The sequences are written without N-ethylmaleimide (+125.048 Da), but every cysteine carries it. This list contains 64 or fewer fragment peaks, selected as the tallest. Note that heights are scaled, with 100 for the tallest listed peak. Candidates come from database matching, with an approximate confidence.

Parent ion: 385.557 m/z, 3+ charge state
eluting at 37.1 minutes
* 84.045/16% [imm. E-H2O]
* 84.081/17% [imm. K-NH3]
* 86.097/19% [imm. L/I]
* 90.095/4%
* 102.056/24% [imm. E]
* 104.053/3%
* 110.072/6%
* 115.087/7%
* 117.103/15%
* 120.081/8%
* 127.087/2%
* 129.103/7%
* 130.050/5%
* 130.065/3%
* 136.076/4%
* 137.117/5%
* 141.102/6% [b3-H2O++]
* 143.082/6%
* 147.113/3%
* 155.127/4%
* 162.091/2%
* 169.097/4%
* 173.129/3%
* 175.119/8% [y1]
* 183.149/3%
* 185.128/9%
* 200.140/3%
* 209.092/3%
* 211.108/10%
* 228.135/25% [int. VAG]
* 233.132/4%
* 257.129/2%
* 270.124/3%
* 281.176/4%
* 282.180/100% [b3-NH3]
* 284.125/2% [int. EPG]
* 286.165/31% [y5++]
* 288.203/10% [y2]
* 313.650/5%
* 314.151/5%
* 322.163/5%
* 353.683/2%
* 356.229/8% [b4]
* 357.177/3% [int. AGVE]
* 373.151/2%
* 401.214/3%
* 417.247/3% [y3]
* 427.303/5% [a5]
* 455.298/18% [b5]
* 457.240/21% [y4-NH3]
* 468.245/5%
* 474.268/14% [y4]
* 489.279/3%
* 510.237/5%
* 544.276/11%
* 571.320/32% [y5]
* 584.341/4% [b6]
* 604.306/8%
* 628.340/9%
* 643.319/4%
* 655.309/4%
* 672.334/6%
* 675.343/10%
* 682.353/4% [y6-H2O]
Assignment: KVAGVEPGELR
ID confidence: firm
Alternatives: -
PTMs: none; Protein match: Nucleic-acid-binding protein from mobile element jockey (gag, P21330); Residues: 22-32; Taxon: Drosophila melanogaster; Precursor neutral mass: 1153.649 Da; Residues whose order the peaks leave open: K1-G4

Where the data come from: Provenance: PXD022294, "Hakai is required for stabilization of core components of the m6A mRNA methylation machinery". Taxonomy: Drosophila melanogaster. Recorded for this sample: strain: S2R+; material: cells; silac mix: Hakai knockdown (heavy) vs lacZ control knockdown (light), forward. Proteins were proteolysed with trypsin. MS2 spectra: HCD, acquired on Q Exactive Plus.